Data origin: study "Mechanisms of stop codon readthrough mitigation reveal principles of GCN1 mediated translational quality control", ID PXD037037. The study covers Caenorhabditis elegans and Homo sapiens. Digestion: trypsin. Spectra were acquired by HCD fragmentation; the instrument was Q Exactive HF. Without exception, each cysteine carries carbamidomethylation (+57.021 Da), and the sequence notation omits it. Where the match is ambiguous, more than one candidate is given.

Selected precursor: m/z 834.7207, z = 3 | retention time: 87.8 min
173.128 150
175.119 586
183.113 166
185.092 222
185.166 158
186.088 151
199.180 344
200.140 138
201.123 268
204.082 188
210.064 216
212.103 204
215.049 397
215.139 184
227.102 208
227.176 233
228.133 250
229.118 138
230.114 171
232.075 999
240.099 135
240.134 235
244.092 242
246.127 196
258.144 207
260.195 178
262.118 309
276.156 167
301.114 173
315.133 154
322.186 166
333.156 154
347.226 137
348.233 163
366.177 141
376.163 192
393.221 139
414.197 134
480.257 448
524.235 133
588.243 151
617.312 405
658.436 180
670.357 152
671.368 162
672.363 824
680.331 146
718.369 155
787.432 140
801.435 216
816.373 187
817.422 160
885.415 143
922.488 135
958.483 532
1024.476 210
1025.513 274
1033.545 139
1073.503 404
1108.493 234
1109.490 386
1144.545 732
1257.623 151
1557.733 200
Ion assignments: 175.12 -> y1 +R | 322.19 -> y2 +F | 393.22 -> y3 +A | 480.26 -> y4 +S | 617.31 -> y5 +H | 787.43 -> y7 +GI | 958.48 -> y9 +NG | 1073.50 -> y10 +D | 1144.55 -> y11 +A | 1257.62 -> y12 +I | 1557.73 -> y15 +GEN | 232.08 -> b2 +AC | 588.24 -> b6 | 885.42 -> y17-NH3^2+ | 204.08 -> a2 | 228.13 -> internal GGI | 244.09 -> internal DGA | 301.11 -> internal GEN | 414.20 -> internal GENI
Sequence: ACIDGAQTQGENIADNGGIHSAFR
ID confidence: confident
Next best: -
PTMs: only the fixed ones
Molecular formula: C102H160N34O38S
Theoretical neutral mass: 2501.1353 Da
Error: +2.0 ppm
Matched intensity: 40%
Bonds covered: 13 of 23
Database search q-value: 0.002
Protein: Peptidase_M13_N domain-containing protein (nep-17, O45569)
Protein positions: 717-740
Taxon: Caenorhabditis elegans
Precursor neutral mass: 2501.140 Da
Peptide ends: one end was not made by the enzyme
Residues the ladder does not order: A1-C2, I3-A6, Q7-Q9, G10-N12, N16-G17, G18-I19